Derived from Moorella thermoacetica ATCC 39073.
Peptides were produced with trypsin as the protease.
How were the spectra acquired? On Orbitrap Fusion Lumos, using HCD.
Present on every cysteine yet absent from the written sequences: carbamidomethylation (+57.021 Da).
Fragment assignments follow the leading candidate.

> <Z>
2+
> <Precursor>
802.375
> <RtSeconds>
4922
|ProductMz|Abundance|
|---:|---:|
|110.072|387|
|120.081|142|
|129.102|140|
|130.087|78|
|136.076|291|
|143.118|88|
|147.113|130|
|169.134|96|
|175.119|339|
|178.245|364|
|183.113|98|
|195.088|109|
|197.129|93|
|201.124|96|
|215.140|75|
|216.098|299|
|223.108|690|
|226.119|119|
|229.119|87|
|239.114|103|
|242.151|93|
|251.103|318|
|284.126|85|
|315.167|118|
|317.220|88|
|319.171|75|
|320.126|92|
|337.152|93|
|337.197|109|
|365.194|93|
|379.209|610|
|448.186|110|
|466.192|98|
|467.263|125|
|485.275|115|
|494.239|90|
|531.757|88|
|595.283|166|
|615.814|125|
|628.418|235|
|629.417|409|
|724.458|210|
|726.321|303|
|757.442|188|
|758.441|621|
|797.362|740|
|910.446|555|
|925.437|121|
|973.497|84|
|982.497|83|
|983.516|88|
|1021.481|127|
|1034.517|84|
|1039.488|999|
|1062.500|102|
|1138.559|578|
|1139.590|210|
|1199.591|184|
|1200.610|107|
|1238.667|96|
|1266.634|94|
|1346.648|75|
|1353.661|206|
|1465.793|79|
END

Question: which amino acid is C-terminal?
Arginine [R].

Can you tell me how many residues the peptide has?
14 amino acid residues.

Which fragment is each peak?
y1 +R 175.119 | y3 +GF 379.209 | y4 +D 494.239 | y5 +T 595.283 | y6 +M 726.321 | y7 +A 797.362 | y8 +I 910.446 | y9 +E 1039.488 | y10 +V 1138.559 | y12 +SQ 1353.661 | b2 +SY 251.103 | b4 +SQ 466.192 | y9-H2O 1021.481 | b3-H2O 320.126 | b4-H2O 448.186 | a2 223.108 | int VE-CO 201.124 | int SQ 216.098 | int VE 229.119 | int SQV 315.167 | imm. F 120.081 | imm. Y 136.076

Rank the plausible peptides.
* SYSQVEIAMTDGFR (confidence 99%)

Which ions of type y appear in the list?
y1, y3, y4, y5, y6, y7, y8, y9, y10 and y12.

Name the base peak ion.
For m/z 1039.488, the assignment is y9: the last 9 residues (EIAMTDGFR), charge 1+.

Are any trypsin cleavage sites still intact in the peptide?
Zero.